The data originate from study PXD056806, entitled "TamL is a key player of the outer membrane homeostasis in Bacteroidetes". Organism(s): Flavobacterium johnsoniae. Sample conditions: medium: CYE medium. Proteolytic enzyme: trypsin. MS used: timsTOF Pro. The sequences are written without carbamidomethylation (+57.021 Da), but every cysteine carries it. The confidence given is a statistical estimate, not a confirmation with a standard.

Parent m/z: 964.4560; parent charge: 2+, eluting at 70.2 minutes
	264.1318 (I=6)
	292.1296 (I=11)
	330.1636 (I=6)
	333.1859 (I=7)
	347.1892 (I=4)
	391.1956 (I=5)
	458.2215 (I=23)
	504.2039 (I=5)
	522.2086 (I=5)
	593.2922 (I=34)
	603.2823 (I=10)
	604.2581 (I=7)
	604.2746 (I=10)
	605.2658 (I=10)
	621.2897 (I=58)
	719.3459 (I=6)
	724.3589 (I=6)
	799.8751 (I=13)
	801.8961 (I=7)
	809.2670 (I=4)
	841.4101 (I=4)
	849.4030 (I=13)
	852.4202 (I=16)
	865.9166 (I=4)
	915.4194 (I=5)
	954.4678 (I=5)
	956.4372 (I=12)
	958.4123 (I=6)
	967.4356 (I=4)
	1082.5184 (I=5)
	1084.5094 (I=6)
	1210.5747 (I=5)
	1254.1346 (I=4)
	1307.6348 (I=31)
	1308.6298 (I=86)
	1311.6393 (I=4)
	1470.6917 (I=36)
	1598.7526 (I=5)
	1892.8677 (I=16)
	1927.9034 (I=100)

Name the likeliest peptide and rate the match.
TEVQYPQETQYDLTGR (99%)

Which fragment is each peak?
333.19 (y3) | 724.36 (y6) | 852.42 (y7) | 1082.52 (y9) | 1210.57 (y10) | 1307.63 (y11) | 1470.69 (y12) | 1598.75 (y13) | 799.88 (y13^2) | 849.40 (y14^2) | 330.16 (b3) | 458.22 (b4) | 621.29 (b5) | 603.28 (b5-18) | 604.26 (b5-17) | 958.41 (b8-17) | 593.29 (a5) | 1927.90 (precursor) | 264.13 (internal QY-28) | 292.13 (internal QY) | 391.20 (internal VQY)

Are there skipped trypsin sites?
Missed sites: 0.

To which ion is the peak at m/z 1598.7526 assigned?
m/z 1598.7526, ion y13, the last 13 residues (QYPQETQYDLTGR), charge 1+.

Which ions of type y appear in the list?
y3, y6, y7, y9, y10, y11, y12, y13 and y14.

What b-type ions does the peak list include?
b3, b4 and b5.